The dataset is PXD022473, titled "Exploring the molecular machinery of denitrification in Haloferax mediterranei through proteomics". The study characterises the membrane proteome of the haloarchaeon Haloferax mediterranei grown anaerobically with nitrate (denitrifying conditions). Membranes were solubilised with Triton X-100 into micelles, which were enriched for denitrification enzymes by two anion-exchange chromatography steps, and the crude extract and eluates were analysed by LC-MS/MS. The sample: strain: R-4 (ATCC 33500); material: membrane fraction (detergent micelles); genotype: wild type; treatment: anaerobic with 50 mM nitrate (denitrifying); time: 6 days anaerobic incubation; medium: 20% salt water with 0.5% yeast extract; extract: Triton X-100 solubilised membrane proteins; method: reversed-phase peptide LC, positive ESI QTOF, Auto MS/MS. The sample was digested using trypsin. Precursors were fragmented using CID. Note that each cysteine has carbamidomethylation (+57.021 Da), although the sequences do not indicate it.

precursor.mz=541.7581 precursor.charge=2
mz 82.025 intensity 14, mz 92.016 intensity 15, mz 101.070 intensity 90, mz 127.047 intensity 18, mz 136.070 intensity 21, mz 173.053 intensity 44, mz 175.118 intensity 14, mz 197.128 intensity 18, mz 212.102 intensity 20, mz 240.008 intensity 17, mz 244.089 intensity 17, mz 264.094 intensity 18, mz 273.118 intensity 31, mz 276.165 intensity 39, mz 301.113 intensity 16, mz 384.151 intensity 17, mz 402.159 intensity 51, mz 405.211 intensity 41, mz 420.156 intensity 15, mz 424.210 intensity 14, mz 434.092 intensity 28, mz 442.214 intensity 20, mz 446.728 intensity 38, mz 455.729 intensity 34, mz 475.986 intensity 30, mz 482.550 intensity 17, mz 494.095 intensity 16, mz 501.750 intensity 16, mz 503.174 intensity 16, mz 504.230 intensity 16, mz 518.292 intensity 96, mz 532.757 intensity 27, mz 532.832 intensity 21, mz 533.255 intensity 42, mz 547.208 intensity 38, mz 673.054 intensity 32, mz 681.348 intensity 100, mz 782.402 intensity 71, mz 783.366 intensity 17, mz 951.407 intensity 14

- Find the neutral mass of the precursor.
  By the relation M = (m/z − 1.00728) × 2, M is 1081.502 Da.

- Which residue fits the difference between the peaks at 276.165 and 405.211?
  The gap comes to 129.046. The residue that fits is glutamate (E), residue mass 129.043.

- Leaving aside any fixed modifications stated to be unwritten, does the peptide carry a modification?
  None.

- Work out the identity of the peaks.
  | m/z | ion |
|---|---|
| 175.12 | y1 +R |
| 276.17 | y2 +T |
| 405.21 | y3 +E |
| 518.29 | y4 +L |
| 681.35 | y5 +Y |
| 782.40 | y6 +T |
| 455.73 | y7(2+) +Q |
| 173.05 | b2 +GD |
| 301.11 | b3 +Q |
| 402.16 | b4 +T |
| 446.73 | y7-H2O(2+) |
| 384.15 | b4-H2O |
| 547.21 | b5-H2O |
| 273.12 | a3 |
| 532.76 | prec-H2O(2+) |
| 244.09 | internal-DQ |
| 101.07 | imm. Q |

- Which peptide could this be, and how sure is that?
  GDQTYLETR (99%)